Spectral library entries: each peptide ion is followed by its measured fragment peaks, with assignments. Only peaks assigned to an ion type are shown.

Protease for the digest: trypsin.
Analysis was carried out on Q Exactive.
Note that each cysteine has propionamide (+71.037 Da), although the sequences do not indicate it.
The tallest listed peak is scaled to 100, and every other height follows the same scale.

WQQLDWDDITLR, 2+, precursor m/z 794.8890
101.071(17) imm Q
159.092(100) imm W
175.119(41) y1
242.150(8) int(QL)
298.119(39) b2-17
315.145(37) b2
389.252(15) y3
443.203(13) b3
502.337(27) y4
617.364(28) y5
732.392(25) y6
918.470(43) y7
1033.498(47) y8
1146.580(33) y9
1256.633(11) y10-18
1257.618(21) y10-17
1274.638(36) y10
1385.667(16) y11-17
Match probability: 0.90

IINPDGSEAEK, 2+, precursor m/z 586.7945
129.103(31) y1-18
130.087(15) y1-17
147.113(28) y1
199.181(100) a2
227.176(43) b2
341.220(12) b3
416.689(27) y8^2+
620.290(30) y6
735.316(15) y7
832.370(68) y8
946.411(39) y9
Match probability: 0.99

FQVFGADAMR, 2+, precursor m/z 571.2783
120.081(100) imm F
175.119(13) y1
248.139(3) a2
259.109(15) b2-17
276.135(47) b2
375.205(6) b3
377.197(19) y3
492.224(3) y4
563.261(3) y5
620.282(23) y6
767.351(44) y7
866.420(49) y8
977.448(6) y9-17
Match probability: 0.99